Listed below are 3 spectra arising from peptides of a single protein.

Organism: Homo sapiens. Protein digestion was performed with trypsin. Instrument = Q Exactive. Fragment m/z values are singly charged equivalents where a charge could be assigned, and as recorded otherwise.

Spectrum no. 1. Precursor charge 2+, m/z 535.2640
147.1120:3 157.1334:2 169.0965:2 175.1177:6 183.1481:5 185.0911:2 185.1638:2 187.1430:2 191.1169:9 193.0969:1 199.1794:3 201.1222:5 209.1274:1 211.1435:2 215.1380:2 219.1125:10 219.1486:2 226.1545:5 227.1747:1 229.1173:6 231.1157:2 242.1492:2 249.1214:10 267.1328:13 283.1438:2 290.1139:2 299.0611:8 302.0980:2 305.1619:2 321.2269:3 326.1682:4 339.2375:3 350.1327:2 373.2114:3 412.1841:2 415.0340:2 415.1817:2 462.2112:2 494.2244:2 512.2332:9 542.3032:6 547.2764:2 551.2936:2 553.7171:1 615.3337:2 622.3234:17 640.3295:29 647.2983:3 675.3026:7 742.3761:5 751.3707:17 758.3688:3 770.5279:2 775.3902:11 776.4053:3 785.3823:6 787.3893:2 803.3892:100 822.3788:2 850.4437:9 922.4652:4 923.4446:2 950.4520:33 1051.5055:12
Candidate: KPLDGEYFT 98%
Marked peaks: 183.1481 is internal PL-CO; 201.1222 is internal LD-CO; 209.1274 is b2-NH3; 211.1435 is internal PL; 226.1545 is b2; 229.1173 is internal LD; 249.1214 is y2-H2O; 267.1328 is y2; 302.0980 is internal DGE; 321.2269 is b3-H2O; 326.1682 is internal PLD; 339.2375 is b3; 350.1327 is internal GEY; 412.1841 is y3-H2O; 415.1817 is internal LDGE; 512.2332 is internal PLDGE; 622.3234 is b6-H2O; 640.3295 is b6; 775.3902 is a7; 785.3823 is b7-H2O; 803.3892 is b7; 922.4652 is a8; 950.4520 is b8

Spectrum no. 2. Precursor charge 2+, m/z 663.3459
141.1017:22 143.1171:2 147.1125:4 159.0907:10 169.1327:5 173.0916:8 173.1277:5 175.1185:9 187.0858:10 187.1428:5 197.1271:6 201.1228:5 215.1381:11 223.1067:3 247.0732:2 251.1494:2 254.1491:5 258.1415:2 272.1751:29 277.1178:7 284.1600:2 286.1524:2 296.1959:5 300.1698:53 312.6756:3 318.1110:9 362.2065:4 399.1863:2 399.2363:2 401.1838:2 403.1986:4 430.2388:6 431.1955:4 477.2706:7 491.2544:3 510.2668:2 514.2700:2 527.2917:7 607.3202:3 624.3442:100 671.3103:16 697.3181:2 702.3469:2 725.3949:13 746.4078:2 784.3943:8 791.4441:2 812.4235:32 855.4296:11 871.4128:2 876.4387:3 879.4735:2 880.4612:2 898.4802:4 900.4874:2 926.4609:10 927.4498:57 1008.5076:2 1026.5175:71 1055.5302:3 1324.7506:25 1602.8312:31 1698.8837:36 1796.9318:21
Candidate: LWVDSTPPPGTR 99%
Marked peaks: 159.0907 is W immonium; 175.1185 is y1; 272.1751 is a2; 286.1524 is internal WV; 300.1698 is b2; 312.6756 is y6²⁺; 399.2363 is b3; 401.1838 is internal WVD; 430.2388 is y4; 510.2668 is y5-NH3; 527.2917 is y5; 607.3202 is y6-NH3; 624.3442 is y6; 702.3469 is b6; 725.3949 is y7; 812.4235 is y8; 927.4498 is y9; 1008.5076 is y10-H2O; 1026.5175 is y10

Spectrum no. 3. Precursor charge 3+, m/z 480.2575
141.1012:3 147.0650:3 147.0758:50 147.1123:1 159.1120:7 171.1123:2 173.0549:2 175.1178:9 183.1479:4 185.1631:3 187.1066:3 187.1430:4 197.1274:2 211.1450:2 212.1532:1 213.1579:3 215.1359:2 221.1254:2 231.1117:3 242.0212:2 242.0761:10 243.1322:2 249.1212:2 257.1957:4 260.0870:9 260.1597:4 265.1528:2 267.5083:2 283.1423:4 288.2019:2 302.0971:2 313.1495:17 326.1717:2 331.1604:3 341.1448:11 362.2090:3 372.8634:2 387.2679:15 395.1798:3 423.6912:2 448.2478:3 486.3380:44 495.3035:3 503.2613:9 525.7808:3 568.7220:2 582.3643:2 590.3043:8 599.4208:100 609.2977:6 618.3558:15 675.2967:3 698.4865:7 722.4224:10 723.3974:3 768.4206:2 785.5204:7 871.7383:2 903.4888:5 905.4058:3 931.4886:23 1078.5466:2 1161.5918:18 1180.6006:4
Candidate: KKPLDGEYFTLQ 99%
Marked peaks: 147.0758 is y1; 243.1322 is y2-NH3; 257.1957 is b2; 260.1597 is y2; 302.0971 is internal DGE; 326.1717 is internal PLD; 362.2090 is internal FTL; 582.3643 is b5; 590.3043 is b10²⁺; 675.2967 is internal PLDGEY; 768.4206 is b7; 903.4888 is a8; 931.4886 is b8; 1078.5466 is b9; 1161.5918 is b10-H2O

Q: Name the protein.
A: Cellular tumor antigen p53 (TP53, P04637).

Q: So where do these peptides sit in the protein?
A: LWVDSTPPPGTR (145-156), KKPLDGEYFTLQ (320-331), KPLDGEYFT (321-329).

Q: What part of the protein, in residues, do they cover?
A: They cover 24 of 393 residues (6%).